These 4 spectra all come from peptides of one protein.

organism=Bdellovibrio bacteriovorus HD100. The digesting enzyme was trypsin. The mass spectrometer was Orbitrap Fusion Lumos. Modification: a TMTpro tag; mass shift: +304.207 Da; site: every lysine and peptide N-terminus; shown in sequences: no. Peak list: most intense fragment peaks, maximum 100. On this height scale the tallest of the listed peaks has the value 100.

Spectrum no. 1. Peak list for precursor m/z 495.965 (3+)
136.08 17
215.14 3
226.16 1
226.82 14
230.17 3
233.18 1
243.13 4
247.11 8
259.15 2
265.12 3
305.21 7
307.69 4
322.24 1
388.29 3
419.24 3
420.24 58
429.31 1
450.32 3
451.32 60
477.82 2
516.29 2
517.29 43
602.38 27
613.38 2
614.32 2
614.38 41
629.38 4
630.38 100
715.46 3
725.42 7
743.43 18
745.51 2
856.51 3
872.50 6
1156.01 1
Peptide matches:
* DPLIEYK - 0.99
Annotation: y1 451.32 | y1++ 226.16 | y2 614.38 | y2++ 307.69 | y3 743.43 | y4 856.51 | b1 420.24 | b2 517.29 | b3 630.38 | b5 872.50 | y3-H2O 725.42 | a3 602.38 | internal IE-CO 215.14 | internal IE 243.13 | Y immonium 136.08 | tag ion 305.21

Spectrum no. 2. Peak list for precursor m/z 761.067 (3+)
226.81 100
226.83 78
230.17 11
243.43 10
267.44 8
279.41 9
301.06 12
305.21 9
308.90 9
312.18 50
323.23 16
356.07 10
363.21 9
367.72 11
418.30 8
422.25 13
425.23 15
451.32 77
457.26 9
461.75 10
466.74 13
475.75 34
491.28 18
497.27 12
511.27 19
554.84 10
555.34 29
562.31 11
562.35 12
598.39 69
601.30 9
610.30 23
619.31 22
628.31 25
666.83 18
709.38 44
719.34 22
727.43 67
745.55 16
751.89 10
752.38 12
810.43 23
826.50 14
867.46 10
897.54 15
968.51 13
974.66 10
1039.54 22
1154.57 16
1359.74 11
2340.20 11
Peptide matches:
* LSGM[Oxidation]TGTADTEAVEFK - 0.99
Annotation: y1 451.32 | y2 598.39 | y3 727.43 | y4 826.50 | y5 897.54 | b1 418.30 | b3 562.35 | b4 709.38 | b5 810.43 | b6 867.46 | b7 968.51 | b8 1039.54 | b9 1154.57 | tag ion 305.21

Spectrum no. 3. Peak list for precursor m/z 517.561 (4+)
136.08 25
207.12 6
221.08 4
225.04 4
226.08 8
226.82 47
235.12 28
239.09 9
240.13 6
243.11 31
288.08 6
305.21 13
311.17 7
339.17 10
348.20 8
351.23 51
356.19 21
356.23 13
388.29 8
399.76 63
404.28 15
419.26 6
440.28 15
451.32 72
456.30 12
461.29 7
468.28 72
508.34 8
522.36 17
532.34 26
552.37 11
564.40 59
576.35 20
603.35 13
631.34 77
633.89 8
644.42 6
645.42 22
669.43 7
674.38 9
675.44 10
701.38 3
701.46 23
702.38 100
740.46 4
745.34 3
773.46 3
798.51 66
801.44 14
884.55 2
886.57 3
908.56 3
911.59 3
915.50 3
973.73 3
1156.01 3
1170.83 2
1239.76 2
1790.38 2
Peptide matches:
* YYAVNQIIPHLK - 0.99
Annotation: y1 451.32 | y2 564.40 | y3 701.46 | y3++ 351.23 | y4 798.51 | y4++ 399.76 | y5 911.59 | y5++ 456.30 | y8++ 633.89 | b1 468.28 | b2 631.34 | b3 702.38 | b4 801.44 | a1 440.28 | a2 603.35 | a3 674.38 | internal PH-CO 207.12 | internal PH 235.12 | internal NQ 243.11 | internal IPH 348.20 | internal NQI 356.19 | Y immonium 136.08 | tag ion 305.21
Looks chimeric with: NLLPAAFAK/3 at m/z 518.33, with y2 522.36 | b2 532.34 | b3 645.42 | y3 669.43 | y4 740.46 | b6 884.55

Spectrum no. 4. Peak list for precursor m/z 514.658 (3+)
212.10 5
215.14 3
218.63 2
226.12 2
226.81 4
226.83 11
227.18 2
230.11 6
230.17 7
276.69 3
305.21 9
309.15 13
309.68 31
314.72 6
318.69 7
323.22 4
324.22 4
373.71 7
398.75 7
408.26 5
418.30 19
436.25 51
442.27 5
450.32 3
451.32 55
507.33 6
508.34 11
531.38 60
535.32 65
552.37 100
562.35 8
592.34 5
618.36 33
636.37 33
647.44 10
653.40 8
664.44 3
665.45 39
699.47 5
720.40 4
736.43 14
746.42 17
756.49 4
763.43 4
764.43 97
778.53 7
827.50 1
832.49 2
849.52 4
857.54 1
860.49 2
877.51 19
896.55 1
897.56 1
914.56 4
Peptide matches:
* MVTQILTK - 0.99
Annotation: y1 451.32 | y2 552.37 | y2++ 276.69 | y3 665.45 | y4 778.53 | b1 436.25 | b2 535.32 | b3 636.37 | b4 764.43 | b5 877.51 | y3-H2O 647.44 | y3-H2O++ 324.22 | b3-H2O 618.36 | b4-H2O 746.42 | b5-NH3 860.49 | a1 408.26 | a2 507.33 | a4 736.43 | a5 849.52 | internal TQ-H2O 212.10 | internal LT 215.14 | internal IL 227.18 | internal TQ 230.11 | tag ion 305.21

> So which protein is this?
Protein translocase subunit SecA (secA, Q6MR29).

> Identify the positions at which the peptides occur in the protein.
MVTQILTK (1-8), YYAVNQIIPHLK (236-247), LSGMTGTADTEAVEFK (369-384), DPLIEYK (779-785).

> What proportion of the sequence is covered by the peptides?
Coverage by residue: 43 of 889 (5%).